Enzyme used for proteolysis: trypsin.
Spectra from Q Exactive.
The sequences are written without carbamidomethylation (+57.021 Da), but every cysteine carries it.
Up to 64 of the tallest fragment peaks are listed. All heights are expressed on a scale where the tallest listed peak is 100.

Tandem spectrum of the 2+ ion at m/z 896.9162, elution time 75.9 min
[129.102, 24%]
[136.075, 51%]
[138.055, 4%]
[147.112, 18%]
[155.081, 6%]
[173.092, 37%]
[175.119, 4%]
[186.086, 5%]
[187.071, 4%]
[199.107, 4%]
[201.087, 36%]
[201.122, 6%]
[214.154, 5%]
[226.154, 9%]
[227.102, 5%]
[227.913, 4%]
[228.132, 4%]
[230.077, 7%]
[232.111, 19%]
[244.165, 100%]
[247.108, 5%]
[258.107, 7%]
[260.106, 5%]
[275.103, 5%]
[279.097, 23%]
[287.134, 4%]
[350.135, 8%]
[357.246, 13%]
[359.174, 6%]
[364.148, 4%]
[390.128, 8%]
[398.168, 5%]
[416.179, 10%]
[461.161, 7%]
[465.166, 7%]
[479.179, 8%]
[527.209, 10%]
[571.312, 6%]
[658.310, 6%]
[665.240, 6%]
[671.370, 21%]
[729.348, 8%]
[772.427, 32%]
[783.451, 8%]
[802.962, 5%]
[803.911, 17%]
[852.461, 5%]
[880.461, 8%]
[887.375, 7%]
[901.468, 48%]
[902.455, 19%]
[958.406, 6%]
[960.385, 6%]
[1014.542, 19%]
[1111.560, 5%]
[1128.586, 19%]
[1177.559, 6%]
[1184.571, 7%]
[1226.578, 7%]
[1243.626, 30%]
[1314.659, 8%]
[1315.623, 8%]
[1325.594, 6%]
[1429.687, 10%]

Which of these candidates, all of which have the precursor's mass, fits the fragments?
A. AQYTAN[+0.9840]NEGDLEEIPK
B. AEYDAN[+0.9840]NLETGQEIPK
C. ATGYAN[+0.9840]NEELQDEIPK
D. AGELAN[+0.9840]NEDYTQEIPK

B, sequence AEYDAN[+0.9840]NLETGQEIPK.

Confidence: firm
Fragment assignments:
y1 147.11
y2 244.17
y3 357.25
y6 671.37
y7 772.43
y8 901.47
y9 1014.54
y10 1128.59
y11 1243.63
y12 1314.66
y13 1429.69
b2 201.09
b3 364.15
b4 479.18
b6 665.24
y1-H2O 129.10
y2-H2O 226.15
y10-NH3 1111.56
y11-NH3 1226.58
b4-H2O 461.16
a2 173.09
internal GQ 186.09
internal DA 187.07
internal NL 228.13
internal N[+0.9840]N 230.08
internal QE 258.11
internal YD 279.10
internal TGQ 287.13
internal YDA 350.14
internal ETGQ 416.18
Imm-Y 136.08